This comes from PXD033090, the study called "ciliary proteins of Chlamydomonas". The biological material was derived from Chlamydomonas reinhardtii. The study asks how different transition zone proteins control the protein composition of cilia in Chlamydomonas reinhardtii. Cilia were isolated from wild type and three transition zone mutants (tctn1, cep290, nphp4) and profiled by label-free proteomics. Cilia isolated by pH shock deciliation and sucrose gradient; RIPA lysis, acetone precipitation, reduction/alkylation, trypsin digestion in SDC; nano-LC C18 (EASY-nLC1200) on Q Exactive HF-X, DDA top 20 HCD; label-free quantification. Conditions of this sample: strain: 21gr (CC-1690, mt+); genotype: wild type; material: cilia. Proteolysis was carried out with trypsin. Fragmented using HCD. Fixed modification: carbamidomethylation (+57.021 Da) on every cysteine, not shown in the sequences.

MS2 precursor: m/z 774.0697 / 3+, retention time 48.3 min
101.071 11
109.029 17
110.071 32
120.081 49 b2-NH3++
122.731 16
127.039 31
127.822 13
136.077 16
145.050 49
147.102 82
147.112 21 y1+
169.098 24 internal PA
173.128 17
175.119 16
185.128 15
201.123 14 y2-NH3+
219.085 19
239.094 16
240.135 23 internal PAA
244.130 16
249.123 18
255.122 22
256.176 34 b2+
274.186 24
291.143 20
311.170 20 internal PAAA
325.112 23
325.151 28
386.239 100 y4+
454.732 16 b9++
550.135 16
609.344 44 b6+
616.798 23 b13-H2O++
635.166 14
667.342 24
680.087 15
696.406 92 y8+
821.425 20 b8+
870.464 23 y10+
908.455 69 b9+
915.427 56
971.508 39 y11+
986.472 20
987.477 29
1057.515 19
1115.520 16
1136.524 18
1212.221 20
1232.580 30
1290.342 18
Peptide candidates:
1) RVPANAPDSPSASVTSSPAAAPAAK | 0.90
Molecular formula: C98H162N30O35
Theoretical neutral mass: 2319.1819 Da
Mass error: +2.3 ppm
Bond coverage: 9 of 24
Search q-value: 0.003
Source protein: SAM domain-containing protein (CHLRE_01g004550v5, A0A2K3E531)
Position in protein: 522-546
Organism: Chlamydomonas reinhardtii
Precursor neutral mass: 2319.187 Da
Order not fixed by the main ion series: R1-V2, P3-A6, P7-D8, P10-V14, P18-A21, P22-A24